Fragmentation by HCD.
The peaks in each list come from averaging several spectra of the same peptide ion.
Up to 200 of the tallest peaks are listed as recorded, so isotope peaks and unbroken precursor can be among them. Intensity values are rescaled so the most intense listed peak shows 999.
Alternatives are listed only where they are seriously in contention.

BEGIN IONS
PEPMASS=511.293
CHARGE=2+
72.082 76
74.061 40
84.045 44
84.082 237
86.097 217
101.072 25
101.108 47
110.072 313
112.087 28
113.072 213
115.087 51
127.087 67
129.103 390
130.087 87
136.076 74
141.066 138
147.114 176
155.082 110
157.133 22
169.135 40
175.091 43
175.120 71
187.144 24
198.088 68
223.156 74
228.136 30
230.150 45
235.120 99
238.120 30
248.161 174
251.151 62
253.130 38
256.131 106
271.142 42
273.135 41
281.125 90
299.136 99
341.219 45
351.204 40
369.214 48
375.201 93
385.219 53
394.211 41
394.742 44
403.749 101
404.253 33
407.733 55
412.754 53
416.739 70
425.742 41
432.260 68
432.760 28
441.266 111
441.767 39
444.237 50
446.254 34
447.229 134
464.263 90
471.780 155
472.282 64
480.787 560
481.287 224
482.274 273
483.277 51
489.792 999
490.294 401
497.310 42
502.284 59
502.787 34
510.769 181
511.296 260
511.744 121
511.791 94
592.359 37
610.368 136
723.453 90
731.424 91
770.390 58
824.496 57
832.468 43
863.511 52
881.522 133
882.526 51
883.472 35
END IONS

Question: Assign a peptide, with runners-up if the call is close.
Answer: [Carbamyl]-PGTIKPHTK, probability 0.99

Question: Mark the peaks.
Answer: 74.061: imm T, 84.082: imm K-NH3, 86.097: imm L/I, 101.108: imm K, 110.072: imm H, 113.072: a1, 129.103: y1-H2O, 130.087: y1-NH3, 141.066: b1, 147.114: y1, 198.088: b2, 230.150: y2-H2O, 235.120: internal-PH, 248.161: y2, 271.142: a3, 281.125: b3-H2O, 299.136: b3, 385.219: y3, 394.211: b4-H2O, 403.749: y7-H2O++, 404.253: y7-H2O++ iso1, 412.754: y7++, 432.260: y8-H2O++, 432.760: y8-H2O++ iso1, 441.266: y8++, 441.767: y8++ iso1, 464.263: y4-H2O, 482.274: y4, 483.277: y4 iso1, 502.284: parent-H2O++, 502.787: parent-H2O++ iso1, 511.296: parent++, 511.791: parent++ iso1, 592.359: y5-H2O, 610.368: y5, 723.453: y6, 824.496: y7, 863.511: y8-H2O, 881.522: y8, 882.526: y8 iso1

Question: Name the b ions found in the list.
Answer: b1, b2 and b3.

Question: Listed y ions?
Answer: y1, y2, y3, y4, y5, y6, y7 and y8.